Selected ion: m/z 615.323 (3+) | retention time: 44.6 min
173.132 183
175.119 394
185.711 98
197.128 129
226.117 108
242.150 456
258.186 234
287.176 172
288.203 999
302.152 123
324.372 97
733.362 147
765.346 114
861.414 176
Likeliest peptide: LQLGMLQQAQC(+57.02)GLDLR [90%]
Chemical formula: C77H134N24O24S2 | Explained intensity: 72% | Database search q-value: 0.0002 | Protein's organism: Homo sapiens | Order not shown by the fragments: L1-Q2, L3-A9, G12-D14
Explained peaks: y2 288.203, b2 242.150, y1 175.119, y7 861.414, y5++ 287.176, y6 733.362, int. LGM 302.152

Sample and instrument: Material from Homo sapiens was analysed. The sample: clinical group: healthy. Protease used: trypsin. Peptides were fragmented with HCD and the spectra were recorded on Q Exactive.